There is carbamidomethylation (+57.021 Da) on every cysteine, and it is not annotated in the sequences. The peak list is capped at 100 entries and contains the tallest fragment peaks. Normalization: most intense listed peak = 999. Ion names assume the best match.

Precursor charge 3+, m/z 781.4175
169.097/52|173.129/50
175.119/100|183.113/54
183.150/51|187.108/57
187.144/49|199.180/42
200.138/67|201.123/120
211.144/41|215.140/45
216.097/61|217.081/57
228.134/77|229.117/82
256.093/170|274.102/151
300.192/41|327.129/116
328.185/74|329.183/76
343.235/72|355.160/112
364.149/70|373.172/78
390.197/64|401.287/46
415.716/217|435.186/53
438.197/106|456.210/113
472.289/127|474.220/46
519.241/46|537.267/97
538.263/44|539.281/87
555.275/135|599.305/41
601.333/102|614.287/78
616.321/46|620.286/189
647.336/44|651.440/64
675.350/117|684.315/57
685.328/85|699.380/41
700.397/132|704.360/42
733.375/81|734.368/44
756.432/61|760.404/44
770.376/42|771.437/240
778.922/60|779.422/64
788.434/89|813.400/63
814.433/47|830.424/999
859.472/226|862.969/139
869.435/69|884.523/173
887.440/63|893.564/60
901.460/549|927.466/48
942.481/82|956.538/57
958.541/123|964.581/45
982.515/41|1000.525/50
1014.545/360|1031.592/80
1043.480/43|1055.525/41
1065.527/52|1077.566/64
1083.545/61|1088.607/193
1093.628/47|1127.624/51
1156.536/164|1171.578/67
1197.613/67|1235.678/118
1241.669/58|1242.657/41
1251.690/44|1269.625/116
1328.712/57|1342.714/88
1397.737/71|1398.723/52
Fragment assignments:
| m/z | ion |
|---|---|
| 390.197 | y3 +NEK |
| 519.241 | y4 +E |
| 620.286 | y5 +T |
| 733.375 | y6 +L |
| 830.424 | y7 +P |
| 415.716 | y7 2+ |
| 901.460 | y8 +A |
| 1014.545 | y9 +L |
| 1127.624 | y10 +L |
| 1241.669 | y11 +N |
| 1342.714 | y12 +T |
| 274.102 | b3 +DGT |
| 373.172 | b4 +V |
| 474.220 | b5 +T |
| 887.440 | b10 |
| 1000.525 | b11 +I |
| 1328.712 | b14 +TNL |
| 813.400 | y7-NH3 |
| 256.093 | b3-H2O |
| 355.160 | b4-H2O |
| 456.210 | b5-H2O |
| 555.275 | b6-H2O |
| 770.376 | b9-H2O |
| 869.435 | b10-H2O |
| 982.515 | b11-H2O |
| 1197.613 | b13-H2O |
| 169.097 | int AP |
| 173.129 | int TV-CO |
| 183.113 | int TV-H2O |
| 183.150 | int PL-CO |
| 187.144 | int IT-CO |
| 200.138 | int NL-CO |
| 201.123 | int TV |
| 211.144 | int PL |
| 215.140 | int IT |
| 216.097 | int TN |
| 228.134 | int NL |
| 300.192 | int VTV |
| 329.183 | int ITN |
| 684.315 | int PLTENE |
Match: DGTVTVGTGVITNLLAPLTENEK (confident, 99%)
PTMs: none
Elemental formula: C101H172N26O37
Backbone bonds with an ion: 14 of 22
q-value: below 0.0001
From protein: Elongation factor Tu (100121273, A0A7M7H1V9)
Order taken from the database: D1-T3, V6-V10, N21-K23

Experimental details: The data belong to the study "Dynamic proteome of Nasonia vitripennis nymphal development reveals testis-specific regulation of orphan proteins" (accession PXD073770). The sample material stems from Nasonia vitripennis. Peptides were generated by digestion with trypsin. The instrument used was Q Exactive HF.